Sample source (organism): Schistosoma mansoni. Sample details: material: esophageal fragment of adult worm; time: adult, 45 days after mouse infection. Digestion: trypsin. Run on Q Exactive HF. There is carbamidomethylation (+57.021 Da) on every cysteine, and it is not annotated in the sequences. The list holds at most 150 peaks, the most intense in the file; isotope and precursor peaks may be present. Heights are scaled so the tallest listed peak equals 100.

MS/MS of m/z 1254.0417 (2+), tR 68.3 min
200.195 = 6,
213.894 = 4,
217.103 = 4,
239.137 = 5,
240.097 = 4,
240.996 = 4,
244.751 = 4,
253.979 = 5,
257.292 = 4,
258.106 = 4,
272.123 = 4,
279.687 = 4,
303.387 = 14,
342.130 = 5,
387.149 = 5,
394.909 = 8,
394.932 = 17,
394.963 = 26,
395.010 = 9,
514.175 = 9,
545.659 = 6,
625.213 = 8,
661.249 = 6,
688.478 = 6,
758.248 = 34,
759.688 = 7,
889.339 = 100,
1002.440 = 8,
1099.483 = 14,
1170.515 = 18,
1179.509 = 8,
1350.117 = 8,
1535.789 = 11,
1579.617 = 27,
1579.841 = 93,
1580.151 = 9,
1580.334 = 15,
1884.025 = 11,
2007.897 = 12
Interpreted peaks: y8 889.339, y9 1002.440, y10 1099.483, y11 1170.515, b5-NH3 661.249, internal AAE 272.123, internal PDE 342.130, internal EQE 387.149, internal PDEGD 514.175
Top candidate: QYEQEIQM[+15.9949]AAEAPLPDEGDEDL
How sure: 60%
Measured neutral mass: 2506.069 Da